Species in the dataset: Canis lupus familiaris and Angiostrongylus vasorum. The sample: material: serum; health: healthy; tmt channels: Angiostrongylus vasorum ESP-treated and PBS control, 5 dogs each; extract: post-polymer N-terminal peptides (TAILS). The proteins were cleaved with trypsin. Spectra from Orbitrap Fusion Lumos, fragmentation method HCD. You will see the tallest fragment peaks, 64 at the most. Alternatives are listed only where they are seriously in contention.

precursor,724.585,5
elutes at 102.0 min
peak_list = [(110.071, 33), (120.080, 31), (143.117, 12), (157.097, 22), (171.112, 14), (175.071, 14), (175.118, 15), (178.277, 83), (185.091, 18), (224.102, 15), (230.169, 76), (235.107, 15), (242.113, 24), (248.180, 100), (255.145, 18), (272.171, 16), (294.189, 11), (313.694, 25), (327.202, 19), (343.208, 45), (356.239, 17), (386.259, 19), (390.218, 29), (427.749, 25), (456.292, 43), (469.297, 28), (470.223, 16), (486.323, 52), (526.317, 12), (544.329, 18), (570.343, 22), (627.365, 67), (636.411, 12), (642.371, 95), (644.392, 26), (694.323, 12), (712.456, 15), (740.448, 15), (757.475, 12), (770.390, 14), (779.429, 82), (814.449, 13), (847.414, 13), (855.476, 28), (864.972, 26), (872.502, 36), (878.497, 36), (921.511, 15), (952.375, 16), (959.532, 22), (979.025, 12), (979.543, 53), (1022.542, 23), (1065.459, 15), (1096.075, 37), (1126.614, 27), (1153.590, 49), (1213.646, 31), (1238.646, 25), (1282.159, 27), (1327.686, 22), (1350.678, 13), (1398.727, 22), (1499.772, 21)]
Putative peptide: (+229.16)-QK(+229.16)TGLDSPSGIDFSDITANSFTVHWIAPR
Assignment confidence: probable
PTMs: a TMT 6/10/11-plex tag on the N-terminus and a TMT 6/10/11-plex tag on K2
Chemical formula: C157[13C]8H254N40[15N]2O49
Theoretical neutral mass: 3617.8884 Da
Intensity explained: 41%
Fragment annotation:
110.071 imm H
120.080 imm F
175.118 y1
224.102 int(PSG-18)
230.169 cleaved tag
242.113 int(PSG)
255.145 y2-17
272.171 y2
343.208 y3
390.218 y6^2+
456.292 y4
470.223 int(PSGID)
642.371 y5
779.429 y6
878.497 y7
979.543 y8
1126.614 y9
1213.646 y10
1327.686 y11
1398.727 y12
1499.772 y13